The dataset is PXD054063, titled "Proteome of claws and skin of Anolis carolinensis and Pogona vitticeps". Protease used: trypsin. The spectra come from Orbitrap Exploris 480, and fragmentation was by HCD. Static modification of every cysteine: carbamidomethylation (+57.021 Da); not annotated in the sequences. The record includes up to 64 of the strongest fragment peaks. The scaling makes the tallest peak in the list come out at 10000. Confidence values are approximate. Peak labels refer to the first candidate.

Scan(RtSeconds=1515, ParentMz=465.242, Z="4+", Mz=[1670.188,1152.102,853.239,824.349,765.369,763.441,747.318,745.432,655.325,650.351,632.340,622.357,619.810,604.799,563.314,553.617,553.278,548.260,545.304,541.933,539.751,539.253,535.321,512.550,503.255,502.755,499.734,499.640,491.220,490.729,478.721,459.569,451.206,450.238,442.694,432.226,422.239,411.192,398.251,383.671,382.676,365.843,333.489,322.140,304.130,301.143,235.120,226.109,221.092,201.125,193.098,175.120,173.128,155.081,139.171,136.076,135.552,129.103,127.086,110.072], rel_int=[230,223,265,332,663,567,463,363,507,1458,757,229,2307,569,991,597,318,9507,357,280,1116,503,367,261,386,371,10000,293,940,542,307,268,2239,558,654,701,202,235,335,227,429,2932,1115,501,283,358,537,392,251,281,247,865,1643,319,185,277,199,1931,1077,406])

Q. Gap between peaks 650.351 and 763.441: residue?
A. Difference 113.090, in line with leucine or isoleucine (L/I) (residue mass 113.084).

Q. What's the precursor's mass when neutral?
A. Mass (neutral) 1856.939 Da, computed as (m/z − 1.00728) × 4.

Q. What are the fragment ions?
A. y1 (175.120), y6++ (382.676), y7++ (451.206), y7+++ (301.143), y8++ (499.734), y8+++ (333.489), y9++ (548.260), y9+++ (365.843), y10++ (604.799), y11++ (655.325), y13++ (765.369), y14+++ (553.278), b2 (201.125), b6 (650.351), b7 (763.441), y6-NH3 (747.318), y7-NH3++ (442.694), y8-H2O++ (490.729), y8-NH3++ (491.220), y9-H2O++ (539.253), y9-NH3++ (539.751), b6-H2O (632.340), b7-H2O (745.432), b8-NH3++ (422.239), a2 (173.128), a6 (622.357), internal-GY-CO (193.098), internal-GY (221.092), internal-PH (235.120), internal-GYT-H2O (304.130), internal-GYT (322.140), internal-KGYT (450.238), immonium H (110.072), immonium Y (136.076), y14+++ isotope (553.617)

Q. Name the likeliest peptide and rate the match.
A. SIKGYTLPPHCSRGER
Chance of being right: 99%
Not ruled out: n/a

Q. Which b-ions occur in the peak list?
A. b2, b6 and b7.

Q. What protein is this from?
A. Creatine kinase M-type (H9GA84, Anolis carolinensis), residues 67 to 82 (not unique: other genes encoding it, 1).

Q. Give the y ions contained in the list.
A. y1, y6, y7, y8, y9, y10, y11, y13 and y14.

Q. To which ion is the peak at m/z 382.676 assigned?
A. m/z 382.676 represents y6++, namely the last 6 residues (CSRGER), charge 2+.